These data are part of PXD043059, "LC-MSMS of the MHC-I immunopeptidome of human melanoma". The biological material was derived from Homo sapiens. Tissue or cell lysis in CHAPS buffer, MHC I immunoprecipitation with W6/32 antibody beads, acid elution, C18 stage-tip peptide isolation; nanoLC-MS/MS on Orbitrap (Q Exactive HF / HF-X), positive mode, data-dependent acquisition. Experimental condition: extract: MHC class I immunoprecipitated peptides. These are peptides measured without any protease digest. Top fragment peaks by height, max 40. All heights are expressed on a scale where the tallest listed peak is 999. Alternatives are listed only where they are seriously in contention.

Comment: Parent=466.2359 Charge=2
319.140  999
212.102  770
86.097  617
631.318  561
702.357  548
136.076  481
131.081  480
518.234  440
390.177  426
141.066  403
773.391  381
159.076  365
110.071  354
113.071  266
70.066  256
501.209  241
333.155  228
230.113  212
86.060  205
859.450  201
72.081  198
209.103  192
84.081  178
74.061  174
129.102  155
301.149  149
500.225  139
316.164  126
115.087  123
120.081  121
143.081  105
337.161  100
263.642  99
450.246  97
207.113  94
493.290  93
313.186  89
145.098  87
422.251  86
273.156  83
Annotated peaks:
ion	m/z
immonium T	74.06
immonium L/I	86.10
immonium H	110.07
int. AA-CO	115.09
a2	131.08
immonium Y	136.08
b2-H2O	141.07
int. AA	143.08
b2	159.08
int. AH	209.10
b3-H2O	212.10
b3	230.11
a4	273.16
b4	301.15
int. AIQ	313.19
y5 2+	316.16
y2	319.14
int. QAH	337.16
y3	390.18
int. IQAH	450.25
y4-H2O	500.23
y4-NH3	501.21
y4	518.23
y5	631.32
y6	702.36
y7	773.39
What it could be:
- GTAAIQAHY | 0.99
Modifications: none | Molecular formula: C41H62N12O13 | Explained intensity: 79% | Bond coverage: 6 of 8 | Protein: Transcription factor SOX-10 (SOX10, P56693) | Protein's organism: Homo sapiens | Precursor neutral mass: 930.457 Da